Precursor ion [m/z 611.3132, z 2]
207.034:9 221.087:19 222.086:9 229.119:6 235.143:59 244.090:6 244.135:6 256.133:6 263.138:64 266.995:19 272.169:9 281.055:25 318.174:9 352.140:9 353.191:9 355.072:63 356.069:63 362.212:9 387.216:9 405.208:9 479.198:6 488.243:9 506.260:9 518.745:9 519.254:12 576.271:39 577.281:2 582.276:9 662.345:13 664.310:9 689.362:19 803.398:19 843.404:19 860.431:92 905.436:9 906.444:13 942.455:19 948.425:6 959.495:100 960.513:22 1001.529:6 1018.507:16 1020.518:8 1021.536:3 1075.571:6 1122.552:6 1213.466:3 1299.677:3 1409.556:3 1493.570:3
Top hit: VYVGNLGNSGNK - high, 99%
Modified residues: none
Error: -2.5 ppm
Bonds covered: 9 of 11
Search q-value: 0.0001
Peaks accounted for:
y10	959.50
y9	860.43
b2	263.14
a2	235.14
y6	576.27
y7	689.36
y8	803.40
y9-NH3	843.40
y10-NH3	942.46
y5	519.25
y3	318.17
b3	362.21
y4	405.21
y11	1122.55

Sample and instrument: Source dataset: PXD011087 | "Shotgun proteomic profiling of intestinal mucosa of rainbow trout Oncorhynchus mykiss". The analysed material came from Oncorhynchus mykiss. Sample details: material: posterior intestinal mucosa; treatment: Yersinia ruckeri biotype 1 (CSF007-82) bath exposure; time: 3 days post exposure; extract: FASP tryptic digest. Proteins were digested with trypsin. The mass spectrometer used for acquisition was TripleTOF 5600.